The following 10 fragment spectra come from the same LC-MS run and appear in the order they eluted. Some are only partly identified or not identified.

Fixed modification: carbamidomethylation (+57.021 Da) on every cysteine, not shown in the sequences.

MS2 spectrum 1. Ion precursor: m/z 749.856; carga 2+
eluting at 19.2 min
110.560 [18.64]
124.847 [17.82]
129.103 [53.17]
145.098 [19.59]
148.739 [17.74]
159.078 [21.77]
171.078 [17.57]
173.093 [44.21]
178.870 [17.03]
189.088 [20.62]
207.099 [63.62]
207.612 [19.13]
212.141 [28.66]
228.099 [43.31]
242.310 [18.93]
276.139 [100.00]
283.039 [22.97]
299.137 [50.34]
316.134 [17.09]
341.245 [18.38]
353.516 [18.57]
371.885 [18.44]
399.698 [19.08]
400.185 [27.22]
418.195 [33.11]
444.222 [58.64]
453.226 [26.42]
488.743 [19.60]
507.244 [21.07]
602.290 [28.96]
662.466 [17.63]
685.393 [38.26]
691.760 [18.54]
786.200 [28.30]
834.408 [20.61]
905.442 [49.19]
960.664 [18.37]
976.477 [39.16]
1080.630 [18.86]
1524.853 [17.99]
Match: KM(ox)PASTTTAASGTATS
Estimated probability: 85%
Not ruled out: something unlisted, 15%
Termini: one end was not made by the enzyme
Order not fixed by the main ion series: K1-M2, P3-T8, S11-A14, T15-S16
Fragment matches: 189.09 -> y2-H2O; 207.10 -> y2; 212.14 -> b2-CH4SO; 276.14 -> b2; 316.13 -> internal M(ox)PA; 418.20 -> y5-H2O; 453.23 -> b9 2+; 488.74 -> b10 2+; 602.29 -> b13-H2O 2+; 834.41 -> b8; 905.44 -> b9; 976.48 -> b10

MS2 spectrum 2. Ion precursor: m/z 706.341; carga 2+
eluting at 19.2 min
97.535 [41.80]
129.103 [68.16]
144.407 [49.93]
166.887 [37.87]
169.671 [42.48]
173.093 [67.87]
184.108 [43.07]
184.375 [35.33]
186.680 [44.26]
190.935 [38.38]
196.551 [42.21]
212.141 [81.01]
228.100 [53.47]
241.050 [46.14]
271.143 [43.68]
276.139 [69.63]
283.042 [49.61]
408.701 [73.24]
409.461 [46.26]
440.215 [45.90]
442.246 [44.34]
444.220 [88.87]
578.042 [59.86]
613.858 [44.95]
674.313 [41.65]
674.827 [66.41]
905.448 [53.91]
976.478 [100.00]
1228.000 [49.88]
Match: KM(ox)PASTTTAASGTAT
Estimated probability: 65%
Not ruled out: KMP(ox)ASTTTAASGTAT, 5%; something unlisted, 30%
These differ only in where the modification sits.
Fragment matches, taking the likeliest candidate: 173.09 -> y2-H2O; 212.14 -> b2-CH4SO; 276.14 -> b2; 408.70 -> b8-H2O 2+; 444.22 -> b4; 905.45 -> b9; 976.48 -> b10

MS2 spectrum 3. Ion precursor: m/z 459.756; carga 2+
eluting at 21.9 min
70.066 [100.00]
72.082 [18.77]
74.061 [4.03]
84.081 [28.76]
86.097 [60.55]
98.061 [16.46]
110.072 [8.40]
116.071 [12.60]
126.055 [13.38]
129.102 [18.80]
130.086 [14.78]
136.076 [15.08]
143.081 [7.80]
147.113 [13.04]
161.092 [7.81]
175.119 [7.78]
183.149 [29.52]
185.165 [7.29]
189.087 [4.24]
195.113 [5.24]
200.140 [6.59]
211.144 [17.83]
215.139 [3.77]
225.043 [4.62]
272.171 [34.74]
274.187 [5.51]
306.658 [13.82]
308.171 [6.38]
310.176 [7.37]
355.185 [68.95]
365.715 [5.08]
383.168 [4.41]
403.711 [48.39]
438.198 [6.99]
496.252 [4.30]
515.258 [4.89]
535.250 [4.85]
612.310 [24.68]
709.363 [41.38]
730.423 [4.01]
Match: STGHLIYK
Estimated probability: 80%
Not ruled out: something unlisted, 20%
Fragment matches: 74.06 -> immonium T; 84.08 -> immonium K-NH3; 86.10 -> immonium L/I; 110.07 -> immonium H; 129.10 -> y1-H2O; 130.09 -> y1-NH3; 136.08 -> immonium Y; 147.11 -> y1; 161.09 -> a2; 189.09 -> b2; 308.17 -> internal GHL; 310.18 -> y2; 365.72 -> y6 2+; 383.17 -> b4; 496.25 -> b5; 730.42 -> y6

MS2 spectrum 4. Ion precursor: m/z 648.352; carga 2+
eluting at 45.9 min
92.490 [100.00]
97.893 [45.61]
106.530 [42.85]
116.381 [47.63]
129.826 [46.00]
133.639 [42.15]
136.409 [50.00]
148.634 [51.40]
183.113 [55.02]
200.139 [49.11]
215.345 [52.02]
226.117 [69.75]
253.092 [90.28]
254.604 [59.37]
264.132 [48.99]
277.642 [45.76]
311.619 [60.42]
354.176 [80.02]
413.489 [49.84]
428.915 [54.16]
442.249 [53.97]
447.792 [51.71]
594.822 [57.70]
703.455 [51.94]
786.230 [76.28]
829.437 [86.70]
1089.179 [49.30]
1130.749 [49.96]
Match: PQQIPTDALANK
Estimated probability: 45%
Not ruled out: something unlisted, 55%
Fragment matches: 226.12 -> b2; 354.18 -> b3; 829.44 -> y8

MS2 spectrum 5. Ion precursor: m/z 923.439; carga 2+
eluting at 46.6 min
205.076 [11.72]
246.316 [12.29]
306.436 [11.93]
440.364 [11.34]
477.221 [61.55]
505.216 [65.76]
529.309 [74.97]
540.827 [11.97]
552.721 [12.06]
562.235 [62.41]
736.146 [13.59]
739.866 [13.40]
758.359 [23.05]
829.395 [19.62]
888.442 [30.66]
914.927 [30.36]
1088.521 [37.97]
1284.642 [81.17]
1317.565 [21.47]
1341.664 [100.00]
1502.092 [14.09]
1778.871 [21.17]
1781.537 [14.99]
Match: VN(-nh3)GNHGPVAETEEPVTGR
Estimated probability: 20%
Not ruled out: VNGN(-nh3)HGPVAETEEPVTGR, 20%; something unlisted, 60%
These differ only in where the modification sits.
Fragment matches, taking the likeliest candidate: 477.22 -> a5; 505.22 -> b5; 529.31 -> y5; 562.24 -> b6; 739.87 -> y14 2+; 758.36 -> b8; 829.40 -> b9; 888.44 -> y8; 914.93 -> precursor-NH3 2+; 1088.52 -> y10; 1284.64 -> y12; 1317.57 -> b13; 1341.66 -> y13

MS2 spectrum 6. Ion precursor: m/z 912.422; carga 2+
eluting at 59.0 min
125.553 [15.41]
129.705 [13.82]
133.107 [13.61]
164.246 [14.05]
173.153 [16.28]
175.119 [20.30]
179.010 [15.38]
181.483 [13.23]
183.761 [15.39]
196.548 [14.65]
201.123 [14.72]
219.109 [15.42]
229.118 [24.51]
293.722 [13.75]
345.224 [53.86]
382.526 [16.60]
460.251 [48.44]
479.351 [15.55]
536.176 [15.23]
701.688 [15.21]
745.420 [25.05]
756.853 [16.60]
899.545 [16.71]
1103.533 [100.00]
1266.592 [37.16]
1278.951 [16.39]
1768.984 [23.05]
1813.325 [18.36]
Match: VESNQYGADDTALN(deam)GIR
Estimated probability: 90%
Order not fixed by the main ion series: V1-E2, S3-Q5, G7-D10, T11-L13, G15-I16
Fragment matches: 175.12 -> y1; 201.12 -> a2; 229.12 -> b2; 345.22 -> y3; 460.25 -> y4; 745.42 -> y7; 1103.53 -> y11; 1266.59 -> y12

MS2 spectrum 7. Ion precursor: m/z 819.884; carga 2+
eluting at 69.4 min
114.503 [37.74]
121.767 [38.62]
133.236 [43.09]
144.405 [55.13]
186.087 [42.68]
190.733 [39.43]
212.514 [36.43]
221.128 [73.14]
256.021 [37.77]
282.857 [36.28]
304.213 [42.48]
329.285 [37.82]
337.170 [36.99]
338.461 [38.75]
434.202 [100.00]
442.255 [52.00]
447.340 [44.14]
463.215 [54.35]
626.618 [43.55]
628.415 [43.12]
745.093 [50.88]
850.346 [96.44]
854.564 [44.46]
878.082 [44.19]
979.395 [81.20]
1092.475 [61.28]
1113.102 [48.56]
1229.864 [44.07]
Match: TFQGILESN(deam)NAGDSGK
Estimated probability: 60%
Not ruled out: TFQGILESNN(deam)AGDSGK, 25%; something unlisted, 15%
These differ only in where the modification sits.
Fragment matches, taking the likeliest candidate: 221.13 -> a2; 434.20 -> b4; 463.22 -> y5; 850.35 -> y9; 979.40 -> y10; 1092.48 -> y11

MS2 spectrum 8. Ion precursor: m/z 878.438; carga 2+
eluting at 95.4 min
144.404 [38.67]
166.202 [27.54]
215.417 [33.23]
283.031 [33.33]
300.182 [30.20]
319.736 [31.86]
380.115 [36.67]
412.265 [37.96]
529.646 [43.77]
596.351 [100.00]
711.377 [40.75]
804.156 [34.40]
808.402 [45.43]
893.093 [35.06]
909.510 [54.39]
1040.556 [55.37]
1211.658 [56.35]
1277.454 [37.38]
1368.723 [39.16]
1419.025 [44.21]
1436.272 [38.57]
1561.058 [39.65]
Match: SN(deam)GQGTGLMVVDGPGLPR
Estimated probability: 85%
Not ruled out: something unlisted, 15%
Order not fixed by the main ion series: S1-Q4, G5-L8, G13-R18
Fragment matches: 596.35 -> y6; 711.38 -> y7; 909.51 -> y9; 1040.56 -> y10; 1368.72 -> y14

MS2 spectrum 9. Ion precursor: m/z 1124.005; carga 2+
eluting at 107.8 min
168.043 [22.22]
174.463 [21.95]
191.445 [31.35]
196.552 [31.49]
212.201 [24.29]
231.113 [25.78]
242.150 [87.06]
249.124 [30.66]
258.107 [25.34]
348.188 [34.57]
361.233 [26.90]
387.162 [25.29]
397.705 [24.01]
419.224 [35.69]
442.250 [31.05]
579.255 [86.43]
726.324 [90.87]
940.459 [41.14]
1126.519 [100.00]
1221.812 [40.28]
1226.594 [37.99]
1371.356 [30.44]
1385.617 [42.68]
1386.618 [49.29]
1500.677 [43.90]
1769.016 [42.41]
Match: LQEFTENCVDATIFCANSK
Estimated probability: 90%
Order not fixed by the main ion series: L1-Q2, E3-N7, C8-V9, D10-A11, T12-I13, N17-K19
Fragment matches: 231.11 -> internal FT-H2O; 242.15 -> b2; 249.12 -> internal FT; 258.11 -> internal QE; 348.19 -> y3; 419.22 -> y4; 579.26 -> y5; 726.32 -> y6; 940.46 -> y8; 1126.52 -> y10; 1385.62 -> y12; 1386.62 -> y12 iso1

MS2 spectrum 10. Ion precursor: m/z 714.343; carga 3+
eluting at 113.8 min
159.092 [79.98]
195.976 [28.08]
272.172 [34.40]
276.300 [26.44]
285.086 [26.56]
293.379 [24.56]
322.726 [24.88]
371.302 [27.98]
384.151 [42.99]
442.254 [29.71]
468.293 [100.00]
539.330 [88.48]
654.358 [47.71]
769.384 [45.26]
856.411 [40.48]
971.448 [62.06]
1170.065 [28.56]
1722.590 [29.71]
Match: ESGQVQIELWDSDDAPVPR
Estimated probability: 90%
Termini: one end was not made by the enzyme
Order not fixed by the main ion series: E1-W10, P16-V17, P18-R19
Fragment matches: 159.09 -> immonium W; 272.17 -> y2; 384.15 -> b4-H2O; 468.29 -> y4; 539.33 -> y5; 654.36 -> y6; 769.38 -> y7; 856.41 -> y8; 971.45 -> y9

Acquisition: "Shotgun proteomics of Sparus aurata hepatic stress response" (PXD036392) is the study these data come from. Origin (species): Sparus aurata. Sample conditions: material: liver; trial: hypoxia; time: 48 h. Proteins were proteolysed with trypsin. Source instrument: Q Exactive.